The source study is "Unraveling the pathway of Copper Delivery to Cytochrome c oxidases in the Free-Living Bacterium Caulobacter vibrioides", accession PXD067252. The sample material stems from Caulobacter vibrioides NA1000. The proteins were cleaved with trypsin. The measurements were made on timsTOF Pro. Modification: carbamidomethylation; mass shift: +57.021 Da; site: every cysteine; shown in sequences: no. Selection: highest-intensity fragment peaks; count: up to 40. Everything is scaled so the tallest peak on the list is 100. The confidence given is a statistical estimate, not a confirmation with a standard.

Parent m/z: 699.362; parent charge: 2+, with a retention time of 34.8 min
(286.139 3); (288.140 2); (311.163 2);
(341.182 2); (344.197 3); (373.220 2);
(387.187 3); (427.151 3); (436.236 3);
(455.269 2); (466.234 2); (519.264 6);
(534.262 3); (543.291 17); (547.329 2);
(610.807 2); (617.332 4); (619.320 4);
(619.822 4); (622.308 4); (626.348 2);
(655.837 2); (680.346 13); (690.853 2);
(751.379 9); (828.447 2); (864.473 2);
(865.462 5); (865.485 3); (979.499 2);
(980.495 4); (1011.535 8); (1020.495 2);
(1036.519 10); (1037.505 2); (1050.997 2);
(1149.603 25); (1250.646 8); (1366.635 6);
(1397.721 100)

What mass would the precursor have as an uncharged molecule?
The calculation (m/z − 1.00728) × 2 returns 1396.709 Da.

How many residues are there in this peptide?
Length: 13 residues.

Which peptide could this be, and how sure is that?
{"FTLGDLAHRPEAA": 0.99}

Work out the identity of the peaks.
m/z 387.19: y4
m/z 543.29: y5
m/z 680.35: y6
m/z 751.38: y7
m/z 864.47: y8
m/z 979.50: y9
m/z 1036.52: y10
m/z 1149.60: y11
m/z 1250.65: y12
m/z 534.26: b5
m/z 1011.54: b9
m/z 619.32: b11(2+)
m/z 344.20: b3-H2O
m/z 610.81: b11-NH3(2+)
m/z 690.85: prec-NH3(2+)
m/z 1397.72: prec
m/z 286.14: int(LGD)
m/z 619.82: b11(2+)+i

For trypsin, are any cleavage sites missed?
Zero.

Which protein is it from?
Phosphohydrolase, Icc family (CCNA_01216, A0A0H3C7L2), residues 293 to 305.